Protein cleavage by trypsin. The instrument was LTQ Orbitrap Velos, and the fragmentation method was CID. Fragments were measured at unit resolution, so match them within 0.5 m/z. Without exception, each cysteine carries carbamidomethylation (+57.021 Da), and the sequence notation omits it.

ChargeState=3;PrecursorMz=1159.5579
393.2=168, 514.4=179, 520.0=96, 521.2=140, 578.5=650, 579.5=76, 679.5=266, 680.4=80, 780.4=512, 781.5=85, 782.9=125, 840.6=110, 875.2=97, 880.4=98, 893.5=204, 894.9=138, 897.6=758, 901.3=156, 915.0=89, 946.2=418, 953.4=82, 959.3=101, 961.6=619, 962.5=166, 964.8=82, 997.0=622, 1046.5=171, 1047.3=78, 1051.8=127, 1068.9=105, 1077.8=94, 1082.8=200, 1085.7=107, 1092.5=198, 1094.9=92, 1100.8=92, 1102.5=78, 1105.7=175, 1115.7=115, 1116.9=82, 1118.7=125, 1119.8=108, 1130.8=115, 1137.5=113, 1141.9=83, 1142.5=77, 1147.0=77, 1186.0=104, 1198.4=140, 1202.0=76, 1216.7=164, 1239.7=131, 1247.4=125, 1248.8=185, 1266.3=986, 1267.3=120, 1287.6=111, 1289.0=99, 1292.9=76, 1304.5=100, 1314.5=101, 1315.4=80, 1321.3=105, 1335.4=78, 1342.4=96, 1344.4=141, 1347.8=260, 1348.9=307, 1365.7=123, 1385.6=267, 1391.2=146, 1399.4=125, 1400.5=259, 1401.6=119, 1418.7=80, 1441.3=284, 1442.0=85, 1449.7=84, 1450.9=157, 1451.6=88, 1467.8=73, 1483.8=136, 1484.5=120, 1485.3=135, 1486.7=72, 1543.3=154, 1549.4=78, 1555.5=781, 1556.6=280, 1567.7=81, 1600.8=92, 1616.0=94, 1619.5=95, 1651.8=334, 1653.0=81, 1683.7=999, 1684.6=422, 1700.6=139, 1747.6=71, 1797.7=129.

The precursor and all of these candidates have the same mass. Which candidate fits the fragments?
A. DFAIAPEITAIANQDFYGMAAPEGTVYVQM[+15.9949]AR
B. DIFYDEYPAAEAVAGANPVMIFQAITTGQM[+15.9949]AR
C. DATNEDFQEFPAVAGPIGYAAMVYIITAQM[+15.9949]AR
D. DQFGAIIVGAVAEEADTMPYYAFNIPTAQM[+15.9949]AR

(B)

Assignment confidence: 0.99
Peak assignments: {"393.2": "y3 +M[+15.9949]AR", "521.2": "y4 +Q", "578.5": "y5 +G", "679.5": "y6 +T", "780.4": "y7 +T", "893.5": "y8 +I", "1092.5": "y10 +QA", "1239.7": "y11 +F", "1483.8": "y13 +MI", "840.6": "y15^2 +PV", "897.6": "y16^2 +N", "961.6": "y18^2 +GA", "997.0": "y19^2 +A", "1046.5": "y20^2 +V", "1147.0": "y22^2 +EA", "1266.3": "y25^2 +PAA", "1347.8": "y26^2 +Y", "946.2": "b7", "1314.5": "b11", "1385.6": "b12 +A", "1484.5": "b13 +V", "1555.5": "b14 +A", "1683.7": "b16 +GA", "1797.7": "b17 +N", "1292.9": "b24^2", "1348.9": "b25^2 +I", "1651.8": "b31^2", "1441.3": "b27-18^2", "579.5": "y5 iso1", "680.4": "y6 iso1", "781.5": "y7 iso1", "1315.4": "b11 iso1", "1485.3": "b13 iso1", "1556.6": "b14 iso1", "1684.6": "b16 iso1"}